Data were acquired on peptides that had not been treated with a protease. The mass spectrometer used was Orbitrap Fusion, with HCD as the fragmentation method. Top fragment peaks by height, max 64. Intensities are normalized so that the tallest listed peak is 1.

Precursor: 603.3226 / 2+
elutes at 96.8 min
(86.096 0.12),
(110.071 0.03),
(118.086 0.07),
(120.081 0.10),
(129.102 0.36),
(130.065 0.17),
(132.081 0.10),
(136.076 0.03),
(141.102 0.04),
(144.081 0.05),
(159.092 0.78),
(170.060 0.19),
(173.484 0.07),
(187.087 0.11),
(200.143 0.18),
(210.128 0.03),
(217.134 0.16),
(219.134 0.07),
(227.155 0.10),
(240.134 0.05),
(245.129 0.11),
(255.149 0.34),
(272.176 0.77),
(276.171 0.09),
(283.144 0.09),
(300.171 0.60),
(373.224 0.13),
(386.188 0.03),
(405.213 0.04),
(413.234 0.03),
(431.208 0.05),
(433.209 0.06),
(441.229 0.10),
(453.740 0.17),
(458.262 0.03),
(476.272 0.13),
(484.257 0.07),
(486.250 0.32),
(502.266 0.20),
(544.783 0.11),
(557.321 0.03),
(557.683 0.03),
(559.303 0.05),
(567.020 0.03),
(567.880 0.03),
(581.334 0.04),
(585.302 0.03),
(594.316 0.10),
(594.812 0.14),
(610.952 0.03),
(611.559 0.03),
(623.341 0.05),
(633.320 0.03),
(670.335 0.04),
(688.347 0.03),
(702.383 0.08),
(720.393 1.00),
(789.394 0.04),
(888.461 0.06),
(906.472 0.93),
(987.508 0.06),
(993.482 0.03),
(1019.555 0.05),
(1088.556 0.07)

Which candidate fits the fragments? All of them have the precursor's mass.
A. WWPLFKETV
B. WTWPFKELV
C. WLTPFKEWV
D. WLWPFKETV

WLWPFKETV (D).

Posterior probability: 99%
Identified fragments: 118.086 = y1, 219.134 = y2, 476.272 = y4, 623.341 = y5, 720.393 = y6, 906.472 = y7, 453.740 = y7++, 1019.555 = y8, 300.171 = b2, 486.250 = b3, 987.508 = b7, 1088.556 = b8, 544.783 = b8++, 458.262 = y4-H2O, 702.383 = y6-H2O, 888.461 = y7-H2O, 272.176 = a2, 594.316 = p-H2O++, 594.812 = p-NH3++, 217.134 = internal PF-CO, 245.129 = internal PF, 276.171 = internal FK, 373.224 = internal PFK, 405.213 = internal FKE, 431.208 = internal WPF, 502.266 = internal PFKE, 559.303 = internal WPFK, 86.096 = Imm-L/I, 120.081 = Imm-F, 159.092 = Imm-W